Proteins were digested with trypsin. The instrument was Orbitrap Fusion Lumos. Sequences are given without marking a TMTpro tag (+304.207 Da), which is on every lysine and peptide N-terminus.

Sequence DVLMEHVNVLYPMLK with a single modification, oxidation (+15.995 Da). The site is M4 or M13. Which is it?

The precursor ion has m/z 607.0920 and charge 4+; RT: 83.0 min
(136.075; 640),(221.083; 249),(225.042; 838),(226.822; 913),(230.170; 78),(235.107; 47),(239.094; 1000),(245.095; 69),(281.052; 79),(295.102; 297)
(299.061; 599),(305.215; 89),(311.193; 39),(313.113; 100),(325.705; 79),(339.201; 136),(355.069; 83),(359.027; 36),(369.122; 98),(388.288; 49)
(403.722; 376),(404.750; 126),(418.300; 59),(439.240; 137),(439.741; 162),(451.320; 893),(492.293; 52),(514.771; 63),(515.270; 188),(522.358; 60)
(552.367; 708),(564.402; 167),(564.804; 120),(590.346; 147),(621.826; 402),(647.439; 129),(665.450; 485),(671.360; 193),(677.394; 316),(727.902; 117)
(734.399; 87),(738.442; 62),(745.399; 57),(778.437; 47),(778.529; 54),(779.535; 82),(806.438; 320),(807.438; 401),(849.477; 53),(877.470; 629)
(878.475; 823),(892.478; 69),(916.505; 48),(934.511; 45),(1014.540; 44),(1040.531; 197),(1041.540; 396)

Putting the modification on M13 matches b6^2 at 515.270, b8^2 at 621.826 and b9^2 at 671.360; putting it on M4 does not. M13 bears the modification, and the peptide is DVLMEHVNVLYPM(ox)LK.

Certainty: almost certain, 99%
Identified fragments: 136.075 imm(Y), 305.215 whole tag, 404.750 y4^2, 451.320 y1, 515.270 b6^2, 564.402 y2, 564.804 b7^2, 621.826 b8^2, 647.439 y3-CH4SO, 671.360 b9^2, 727.902 b10^2, 892.478 b5